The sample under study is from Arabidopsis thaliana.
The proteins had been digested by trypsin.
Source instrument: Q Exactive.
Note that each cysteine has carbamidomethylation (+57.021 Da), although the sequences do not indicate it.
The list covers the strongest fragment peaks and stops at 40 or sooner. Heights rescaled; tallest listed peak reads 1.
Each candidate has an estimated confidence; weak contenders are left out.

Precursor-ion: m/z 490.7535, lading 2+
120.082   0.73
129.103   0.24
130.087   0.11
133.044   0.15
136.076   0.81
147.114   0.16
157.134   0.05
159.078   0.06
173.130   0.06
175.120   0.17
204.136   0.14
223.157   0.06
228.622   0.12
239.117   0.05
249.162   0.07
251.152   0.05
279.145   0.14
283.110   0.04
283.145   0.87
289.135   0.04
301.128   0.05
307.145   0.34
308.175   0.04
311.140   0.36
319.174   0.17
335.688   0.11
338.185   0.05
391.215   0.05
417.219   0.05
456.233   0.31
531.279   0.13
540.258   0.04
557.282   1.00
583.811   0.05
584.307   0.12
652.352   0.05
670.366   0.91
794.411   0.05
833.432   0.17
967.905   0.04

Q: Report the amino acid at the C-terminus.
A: R, that is, arginine.

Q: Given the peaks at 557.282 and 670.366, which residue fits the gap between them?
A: Gap of 113.084 observed, consistent with residue mass 113.084 for leucine or isoleucine (L/I).

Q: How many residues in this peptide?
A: 8 residues in total.

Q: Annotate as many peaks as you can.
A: 175.120 = y1; 319.174 = y3; 456.233 = y4; 228.622 = y4^2; 557.282 = y5; 279.145 = y5^2; 670.366 = y6; 335.688 = y6^2; 833.432 = y7; 417.219 = y7^2; 311.140 = b2; 540.258 = y5-NH3; 652.352 = y6-H2O; 283.145 = a2; 239.117 = TH internal; 120.082 = imm(F); 136.076 = imm(Y)

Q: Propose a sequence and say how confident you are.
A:
1. FYITHSGR (99%)

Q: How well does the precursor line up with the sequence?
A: The deviation from the calculated m/z of 490.7511 is +5.0 ppm.